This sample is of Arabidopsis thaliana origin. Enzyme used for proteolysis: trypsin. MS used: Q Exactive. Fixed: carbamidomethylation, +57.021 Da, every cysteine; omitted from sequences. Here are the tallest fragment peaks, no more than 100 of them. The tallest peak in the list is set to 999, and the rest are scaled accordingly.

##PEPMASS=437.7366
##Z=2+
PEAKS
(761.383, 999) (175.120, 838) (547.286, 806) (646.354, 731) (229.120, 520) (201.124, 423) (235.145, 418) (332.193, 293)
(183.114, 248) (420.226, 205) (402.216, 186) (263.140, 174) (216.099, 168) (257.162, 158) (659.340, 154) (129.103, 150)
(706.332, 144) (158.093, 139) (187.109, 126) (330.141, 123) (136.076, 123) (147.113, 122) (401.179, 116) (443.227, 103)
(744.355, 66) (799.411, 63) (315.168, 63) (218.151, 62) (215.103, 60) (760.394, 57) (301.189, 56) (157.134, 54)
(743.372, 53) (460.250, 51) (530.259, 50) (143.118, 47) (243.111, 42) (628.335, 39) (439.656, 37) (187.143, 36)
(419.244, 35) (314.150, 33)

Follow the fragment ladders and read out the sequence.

The precursor, m/z 437.7366 with charge state 2+, has neutral mass 873.459 Da.

Stepping through the y ions from the C-terminus, beginning from water plus a proton (19.018):
y1 147.113: +128.095 = K
y2 218.151: +71.038 = A
y3 332.193: +114.042 = N
y4 460.250: +128.057 = Q
y5 547.286: +87.036 = S
y6 646.354: +99.068 = V
y7 761.383: +115.029 = D
MH+ - last y ion: 113.08 = L/I

IDVSQNAK is the matched peptide, and its calculated mass is 873.456 Da. Telling L from I takes more than these masses.

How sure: confident, 99%
Peak assignments:
y1	147.11
y2	218.15
y3	332.19
y4	460.25
y5	547.29
y6	646.35
y7	761.38
b2	229.12
y1-H2O	129.10
y3-NH3	315.17
y4-NH3	443.23
y5-NH3	530.26
y6-H2O	628.34
y7-H2O	743.37
y7-NH3	744.36
a2	201.12
int. VS	187.11
int. DV	215.10
int. SQ	216.10
int. QN	243.11
int. QNA	314.15
int. SQN	330.14
int. SQNA	401.18